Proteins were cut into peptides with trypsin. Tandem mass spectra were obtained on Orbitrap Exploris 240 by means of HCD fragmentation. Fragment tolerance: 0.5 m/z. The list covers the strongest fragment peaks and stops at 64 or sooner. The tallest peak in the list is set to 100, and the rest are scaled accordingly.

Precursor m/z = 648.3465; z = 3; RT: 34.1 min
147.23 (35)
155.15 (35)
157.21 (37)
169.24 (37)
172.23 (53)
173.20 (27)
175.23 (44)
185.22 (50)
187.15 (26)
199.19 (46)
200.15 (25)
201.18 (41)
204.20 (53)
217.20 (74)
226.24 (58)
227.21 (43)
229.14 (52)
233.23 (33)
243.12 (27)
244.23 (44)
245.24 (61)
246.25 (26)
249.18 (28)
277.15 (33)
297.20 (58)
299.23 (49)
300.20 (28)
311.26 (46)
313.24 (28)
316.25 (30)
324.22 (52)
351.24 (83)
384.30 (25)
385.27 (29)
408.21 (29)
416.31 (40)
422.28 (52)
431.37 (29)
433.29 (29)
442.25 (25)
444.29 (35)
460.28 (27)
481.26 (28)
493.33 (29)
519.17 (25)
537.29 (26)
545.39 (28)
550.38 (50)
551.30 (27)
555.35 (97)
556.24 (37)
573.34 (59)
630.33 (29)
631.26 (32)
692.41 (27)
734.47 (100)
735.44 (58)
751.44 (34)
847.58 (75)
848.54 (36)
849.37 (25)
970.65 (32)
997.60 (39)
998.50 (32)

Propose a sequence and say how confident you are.
ESDKIPVNGGVLSPGAAFGK, 99%

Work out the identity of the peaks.
734.47 = y8 | 555.35 = b5-18 | 351.24 = y3 | 847.58 = y9 | 217.20 = b2 | 573.34 = b5 | 735.44 = y8+i | 204.20 = y2 | 422.28 = y4 | 550.38 = y6 | 997.60 = b10 | 556.24 = b5-18+i | 848.54 = y9+i | 147.23 = y1 | 751.44 = b7-18 | 630.33 = y7-17 | 385.27 = b7(2+) | 493.33 = y5 | 545.39 = a5 | 460.28 = b4 | 187.15 = y2-17 | 442.25 = b4-18 or b8(2+)

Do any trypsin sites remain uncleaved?
It contains 1, located after K4.

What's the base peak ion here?
m/z 734.47: y8, the last 8 residues (SPGAAFGK), charge 1+.

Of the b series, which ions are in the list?
b2, b4, b5, b7 and b10.